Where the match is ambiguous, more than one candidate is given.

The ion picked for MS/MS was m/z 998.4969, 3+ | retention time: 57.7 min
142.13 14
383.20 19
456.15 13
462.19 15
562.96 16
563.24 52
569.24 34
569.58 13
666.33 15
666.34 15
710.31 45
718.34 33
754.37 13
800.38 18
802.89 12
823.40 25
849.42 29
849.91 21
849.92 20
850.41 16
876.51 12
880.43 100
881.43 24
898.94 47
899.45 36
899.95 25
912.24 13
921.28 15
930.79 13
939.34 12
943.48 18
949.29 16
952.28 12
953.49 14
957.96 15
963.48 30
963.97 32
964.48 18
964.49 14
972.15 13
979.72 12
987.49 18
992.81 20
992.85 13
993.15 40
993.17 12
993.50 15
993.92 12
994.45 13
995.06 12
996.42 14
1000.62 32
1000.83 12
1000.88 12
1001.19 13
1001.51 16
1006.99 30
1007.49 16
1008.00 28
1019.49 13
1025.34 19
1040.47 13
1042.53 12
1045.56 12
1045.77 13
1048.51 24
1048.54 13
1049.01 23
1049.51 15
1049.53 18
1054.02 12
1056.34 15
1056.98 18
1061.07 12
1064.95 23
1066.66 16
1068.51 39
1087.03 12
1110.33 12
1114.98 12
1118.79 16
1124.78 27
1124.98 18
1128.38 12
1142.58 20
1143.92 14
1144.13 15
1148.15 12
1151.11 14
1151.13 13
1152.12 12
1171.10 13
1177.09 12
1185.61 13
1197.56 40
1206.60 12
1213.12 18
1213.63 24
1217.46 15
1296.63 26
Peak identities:
456.15: b4
462.19: y4
563.24: y5
569.24: b5
666.34: b6
710.31: y6
718.34: b13++
800.38: b14++
823.40: y7
849.42: b15++
880.43: y8
881.43: y8 iso1
898.94: b16++
963.97: b17++
992.81: parent-H2O+++
1006.99: b18++
1019.49: b9-H2O
1068.51: y10
1142.58: b21++
1197.56: y11
1213.12: y22++
1296.63: y12
Putative peptide: NPEDLPWGKLGVEYVVESTGLFTEADK
Match confidence: 0.99
Other candidates: n/a
Modified residues: none; Chemical formula: C136H205N31O45; Monoisotopic mass: 2992.4706 Da; Backbone bonds with an ion: 14 of 26; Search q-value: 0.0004; Neutral mass: 2992.469 Da; Residues the ladder does not order: N1-D4, W7-E13, E24-K27

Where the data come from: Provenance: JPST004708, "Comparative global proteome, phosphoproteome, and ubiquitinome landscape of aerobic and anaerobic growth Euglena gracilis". The biological source of the sample is Euglena gracilis. Conditions of this sample: strain: NIES-48; material: cells; treatment: aerobic; medium: nitrogen-free modified Cramer-Myers medium pH 3.5; extract: K-epsilon-GG ubiquitin remnant peptide enrichment; method: timsTOF HT, 60 min gradient, DDA. For digestion, trypsin was used. Expect fragment mass errors of up to 0.5 m/z.